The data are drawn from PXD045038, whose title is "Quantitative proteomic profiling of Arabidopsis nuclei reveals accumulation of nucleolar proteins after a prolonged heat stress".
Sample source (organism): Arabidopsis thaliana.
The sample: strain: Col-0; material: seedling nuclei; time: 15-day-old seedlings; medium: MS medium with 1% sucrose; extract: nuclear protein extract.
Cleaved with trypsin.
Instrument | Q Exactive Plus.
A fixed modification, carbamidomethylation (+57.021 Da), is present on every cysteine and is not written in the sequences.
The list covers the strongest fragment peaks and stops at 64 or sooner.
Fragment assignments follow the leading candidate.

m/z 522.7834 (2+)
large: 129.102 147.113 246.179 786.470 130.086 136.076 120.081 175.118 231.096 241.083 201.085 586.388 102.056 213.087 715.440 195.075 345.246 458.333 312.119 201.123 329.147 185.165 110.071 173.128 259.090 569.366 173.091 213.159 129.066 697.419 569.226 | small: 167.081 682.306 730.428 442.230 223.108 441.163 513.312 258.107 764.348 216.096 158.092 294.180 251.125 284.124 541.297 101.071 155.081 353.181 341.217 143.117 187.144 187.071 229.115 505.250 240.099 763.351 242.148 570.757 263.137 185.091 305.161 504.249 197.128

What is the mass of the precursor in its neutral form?
1043.552 Da = 2 × (m/z − 1.00728).

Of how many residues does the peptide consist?
9 residues.

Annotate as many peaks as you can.
129.102	y1-H2O
147.113	y1
246.179	y2
786.470	y7
130.086	y1-NH3
231.096	a2
241.083	b2-H2O
201.085	int(EA)
586.388	y5
102.056	a1
715.440	y6
345.246	y3
458.333	y4
312.119	b3-H2O
185.165	int(LV-CO)
259.090	b2
569.366	y5-NH3
173.091	int(EA-CO)
213.159	int(LV)
697.419	y6-H2O
569.226	b5-H2O
682.306	b6-H2O
442.230	int(AEQL)
441.163	b4-H2O
258.107	int(EQ)
101.071	imm. Q
341.217	int(QLV)
240.099	int(EQ-H2O)
242.148	int(QL)

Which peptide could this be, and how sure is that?
EEAEQLVVK (very high)

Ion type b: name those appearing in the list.
b2.